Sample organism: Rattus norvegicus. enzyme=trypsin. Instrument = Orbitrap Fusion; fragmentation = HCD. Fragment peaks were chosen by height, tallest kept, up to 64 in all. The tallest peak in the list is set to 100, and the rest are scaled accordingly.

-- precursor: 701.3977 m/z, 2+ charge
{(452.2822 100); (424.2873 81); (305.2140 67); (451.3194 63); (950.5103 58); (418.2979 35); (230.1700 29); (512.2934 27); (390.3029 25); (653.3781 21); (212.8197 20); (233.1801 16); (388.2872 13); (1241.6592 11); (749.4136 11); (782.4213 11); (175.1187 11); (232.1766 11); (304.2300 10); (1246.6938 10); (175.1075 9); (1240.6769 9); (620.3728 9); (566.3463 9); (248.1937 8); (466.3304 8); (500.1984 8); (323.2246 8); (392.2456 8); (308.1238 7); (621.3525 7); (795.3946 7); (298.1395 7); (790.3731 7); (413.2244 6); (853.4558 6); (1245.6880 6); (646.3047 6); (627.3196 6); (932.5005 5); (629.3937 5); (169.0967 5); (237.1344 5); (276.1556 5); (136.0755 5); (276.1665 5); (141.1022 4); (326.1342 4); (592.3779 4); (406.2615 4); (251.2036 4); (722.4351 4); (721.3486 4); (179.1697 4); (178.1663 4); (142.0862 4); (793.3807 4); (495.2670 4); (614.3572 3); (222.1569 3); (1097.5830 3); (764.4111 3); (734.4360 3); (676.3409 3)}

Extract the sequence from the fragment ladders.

With m/z 701.3977 and charge 2+, the precursor has a neutral mass of 1400.781 Da.

Starting from water plus a proton (19.018), the y series reads from the C-terminus:
y1 451.3194: +432.3016 = K(+304.21)
y2 566.3463: +115.0269 = D
y3 653.3781: +87.0318 = S
y4 782.4213: +129.0432 = E
y5 853.4558: +71.0345 = A
y6 950.5103: +97.0545 = P
From the last y ion to the whole peptide (MH+): 451.28 = F with the terminal +304.21

b ladder as read from the N-terminus, with a proton (1.007) as the base:
b1 452.2822: +451.2749 = F with the terminal +304.21
b3 620.3728: +168.0906 = maybe A + P; order not shown
b4 749.4136: +129.0408 = E
Final b -> MH+ less water: 634.36 = unidentified residues

The peptide assignment is [TMTpro]-FPAESDK[TMTpro], for which the calculated mass is 1400.780 Da.

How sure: high
Peak labels:
451.3194	y1+ +K[TMTpro]
566.3463	y2+ +D
653.3781	y3+ +S
782.4213	y4+ +E
853.4558	y5+ +A
950.5103	y6+ +P
452.2822	b1+ +[TMTpro]-F
620.3728	b3+ +PA
749.4136	b4+ +E
764.4111	y4-H2O+
932.5005	y6-H2O+
424.2873	a1+
592.3779	a3+
141.1022	internal-PA-CO
169.0967	internal-PA
298.1395	internal-PAE
500.1984	internal-PAESD
305.2140	tag ion